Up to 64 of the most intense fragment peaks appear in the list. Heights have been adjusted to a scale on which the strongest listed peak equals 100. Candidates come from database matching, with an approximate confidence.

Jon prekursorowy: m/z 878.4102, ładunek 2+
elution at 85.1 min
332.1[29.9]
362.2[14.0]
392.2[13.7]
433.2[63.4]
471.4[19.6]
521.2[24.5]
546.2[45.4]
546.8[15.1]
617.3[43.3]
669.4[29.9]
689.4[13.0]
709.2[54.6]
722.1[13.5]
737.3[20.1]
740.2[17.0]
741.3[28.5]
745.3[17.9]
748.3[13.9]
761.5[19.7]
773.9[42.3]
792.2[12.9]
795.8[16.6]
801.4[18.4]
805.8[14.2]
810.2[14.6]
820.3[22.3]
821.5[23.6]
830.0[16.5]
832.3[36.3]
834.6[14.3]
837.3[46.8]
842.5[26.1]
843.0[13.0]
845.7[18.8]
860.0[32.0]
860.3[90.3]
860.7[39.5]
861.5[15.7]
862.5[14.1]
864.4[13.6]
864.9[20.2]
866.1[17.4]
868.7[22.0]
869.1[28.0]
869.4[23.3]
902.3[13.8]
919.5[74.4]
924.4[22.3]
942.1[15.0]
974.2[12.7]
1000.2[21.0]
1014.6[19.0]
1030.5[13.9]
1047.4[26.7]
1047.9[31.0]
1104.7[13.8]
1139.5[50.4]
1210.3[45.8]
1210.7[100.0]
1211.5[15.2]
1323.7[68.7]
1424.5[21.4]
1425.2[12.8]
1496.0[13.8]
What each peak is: y3 = 332.1, y6 = 617.3, y8 = 745.3, y9 = 832.3, y10 = 919.5, y11 = 1047.4, y12 = 1210.7, y13 = 1323.7, b3 = 362.2, b6 = 709.2, b7 = 837.3, b8 = 924.4, b11 = 1139.5, b14 = 1424.5, y10-NH3 = 902.3, y11-NH3 = 1030.5, b7-NH3 = 820.3, y4 or b4 = 433.2, b5 or y5 = 546.2, p-H2O++ = 869.4, y12 13C = 1211.5
Matches:
- DMDALYQSSGAALTANK (confidence 0.99)
Elemental formula: C73H118N20O28S | Precursor mass error: -4.9 ppm | Intensity explained: 46% | Backbone bonds with an ion: 9 of 16 | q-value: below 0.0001 | Protein's organism: Prymnesium parvum | Observed mass: 1754.806 Da | Order taken from the database: D1-D3, G10-A11, A12-T14, A15-K17

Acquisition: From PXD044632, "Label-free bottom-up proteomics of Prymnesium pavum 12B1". Sample source (organism): Prymnesium parvum. Sample conditions: strain: 12B1; material: lyophilized cell pellet; extract: tryptic peptides (urea/SDS lysate). Enzymatic digestion was performed using trypsin. Mass spectrometer Orbitrap Fusion, fragmentation CID. Fragment tolerance: 0.5 m/z.